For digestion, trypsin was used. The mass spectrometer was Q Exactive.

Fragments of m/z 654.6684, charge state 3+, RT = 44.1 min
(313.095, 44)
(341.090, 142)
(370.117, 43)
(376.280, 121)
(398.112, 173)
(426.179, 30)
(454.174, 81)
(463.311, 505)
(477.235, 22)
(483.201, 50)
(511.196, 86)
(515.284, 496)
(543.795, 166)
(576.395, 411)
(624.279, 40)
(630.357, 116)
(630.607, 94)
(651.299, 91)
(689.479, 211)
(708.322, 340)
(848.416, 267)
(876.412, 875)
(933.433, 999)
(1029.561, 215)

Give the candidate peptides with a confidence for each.
(tmt)-SC(cam)SSGPAGPY(ph)LLSK(tmt)
Confidence in the match: confident
Could also be: n/a

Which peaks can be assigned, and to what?
b8 933.43 | b7 876.41 | y2 463.31 | y6 2+ 515.28 | y3 576.40 | b5 708.32 | a7 848.42 | y6 1029.56 | y4 689.48 | internal GPY(ph) 398.11 | y7 2+ 543.80 | internal PY(ph) 341.09 | y1 376.28 | b4 651.30 | internal GPY(ph)L 511.20 | internal PY(ph)L 454.17 | internal PY(ph)-CO 313.10 | b2 477.24